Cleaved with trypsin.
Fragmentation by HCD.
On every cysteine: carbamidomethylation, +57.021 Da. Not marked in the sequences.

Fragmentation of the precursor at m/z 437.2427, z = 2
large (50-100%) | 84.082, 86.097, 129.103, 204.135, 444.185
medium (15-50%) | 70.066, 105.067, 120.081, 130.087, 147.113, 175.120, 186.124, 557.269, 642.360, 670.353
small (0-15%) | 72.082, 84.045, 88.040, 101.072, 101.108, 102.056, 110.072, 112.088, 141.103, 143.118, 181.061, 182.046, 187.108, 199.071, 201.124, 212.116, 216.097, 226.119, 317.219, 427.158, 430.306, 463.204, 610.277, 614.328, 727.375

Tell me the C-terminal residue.
Lysine (K)

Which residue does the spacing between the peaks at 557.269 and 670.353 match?
gap=113.084; residue=leucine or isoleucine (L/I); residue mass=113.084

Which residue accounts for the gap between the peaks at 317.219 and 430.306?
Observed difference: 113.087. Matching residue: leucine or isoleucine (L/I). Residue mass: 113.084.

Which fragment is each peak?
immonium K-NH3 at 84.082, immonium L/I at 86.097, immonium D at 88.040, immonium K at 101.108, immonium R-NH3 at 112.088, y1-H2O at 129.103, y1-NH3 at 130.087, y1 at 147.113, y2-H2O at 186.124, y2-NH3 at 187.108, y2 at 204.135, y3 at 317.219, b4-NH3 at 427.158, y4 at 430.306, b4 at 444.185, b5 at 557.269, a6 at 642.360, b6 at 670.353, b7 at 727.375

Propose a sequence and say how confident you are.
{"RDGDILGK": "98%"}